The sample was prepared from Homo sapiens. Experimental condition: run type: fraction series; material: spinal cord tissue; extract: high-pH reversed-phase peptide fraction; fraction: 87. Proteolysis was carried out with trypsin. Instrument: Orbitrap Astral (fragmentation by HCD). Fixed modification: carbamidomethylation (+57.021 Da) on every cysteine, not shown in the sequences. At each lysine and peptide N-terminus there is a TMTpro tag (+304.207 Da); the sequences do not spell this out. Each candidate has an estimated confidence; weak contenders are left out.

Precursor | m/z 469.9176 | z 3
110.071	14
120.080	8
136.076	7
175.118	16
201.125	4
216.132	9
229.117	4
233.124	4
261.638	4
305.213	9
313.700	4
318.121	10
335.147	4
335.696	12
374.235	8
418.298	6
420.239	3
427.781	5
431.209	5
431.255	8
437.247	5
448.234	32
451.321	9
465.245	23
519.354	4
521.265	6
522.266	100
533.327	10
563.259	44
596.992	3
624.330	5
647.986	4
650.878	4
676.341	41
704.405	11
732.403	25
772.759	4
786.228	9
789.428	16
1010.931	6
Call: CGPLIDLCR - 0.99
Formula: C53[13C]7H103N15[15N]2O17S2; Bond coverage: 8 of 8; From protein: Threonine--tRNA ligase 1, cytoplasmic (TARS1, P26639); Protein's organism: Homo sapiens; Neutral mass: 1406.731 Da
Annotated peaks: y1 (175.118), internal ID (229.117), whole tag (305.213), y2-NH3 (318.121), y2 (335.147), y3-NH3 (431.209), a1 (437.247), y3 (448.234), b1 (465.245), b2 (522.266), y4 (563.259), y5 (676.341), a4 (704.405), b4 (732.403), y6 (789.428)